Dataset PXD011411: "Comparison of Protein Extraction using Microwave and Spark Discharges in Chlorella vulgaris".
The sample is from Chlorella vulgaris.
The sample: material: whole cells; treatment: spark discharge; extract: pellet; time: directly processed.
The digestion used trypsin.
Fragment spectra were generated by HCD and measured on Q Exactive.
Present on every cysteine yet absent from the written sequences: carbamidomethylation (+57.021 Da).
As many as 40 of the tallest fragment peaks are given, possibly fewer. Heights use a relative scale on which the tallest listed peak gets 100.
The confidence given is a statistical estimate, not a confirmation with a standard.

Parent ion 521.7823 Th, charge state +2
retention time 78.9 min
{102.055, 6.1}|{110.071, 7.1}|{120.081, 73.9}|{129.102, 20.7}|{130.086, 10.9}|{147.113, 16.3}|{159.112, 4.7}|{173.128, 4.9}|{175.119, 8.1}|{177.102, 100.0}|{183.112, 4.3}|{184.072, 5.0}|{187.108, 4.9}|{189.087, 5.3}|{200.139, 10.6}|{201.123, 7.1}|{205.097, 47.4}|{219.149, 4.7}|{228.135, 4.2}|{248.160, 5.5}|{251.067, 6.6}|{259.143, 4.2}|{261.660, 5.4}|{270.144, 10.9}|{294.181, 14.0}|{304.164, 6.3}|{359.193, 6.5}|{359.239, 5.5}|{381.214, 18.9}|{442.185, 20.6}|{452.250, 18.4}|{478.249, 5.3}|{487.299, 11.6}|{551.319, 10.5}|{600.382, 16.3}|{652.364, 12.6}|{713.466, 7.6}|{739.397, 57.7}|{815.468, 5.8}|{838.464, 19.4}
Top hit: GFVSTVASFK (prob. 99%)
Modified residues: none | Calculated mass: 1041.5495 Da | Share of listed intensity explained: 75% | Bonds covered: 8 of 9 | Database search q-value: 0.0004 | Source protein: Maintenance of Photosystem II under High light 2 C-terminal domain-containing protein (D9Q98_007753, A0A9D4THD4) | Residues: 247-256 | Taxon: Chlorella vulgaris | Observed mass: 1041.550 Da
Assignments: 120.081 [imm F] | 129.102 [y1-H2O] | 130.086 [y1-NH3] | 147.113 [y1] | 159.112 [VS-CO internal] | 173.128 [TV-CO internal] | 177.102 [a2] | 183.112 [TV-H2O internal] | 187.108 [VS internal] | 189.087 [ST internal] | 201.123 [TV internal] | 205.097 [b2] | 294.181 [y2] | 304.164 [b3] | 359.193 [STVA internal] | 381.214 [y3] | 452.250 [y4] | 551.319 [y5] | 652.364 [y6] | 739.397 [y7] | 838.464 [y8]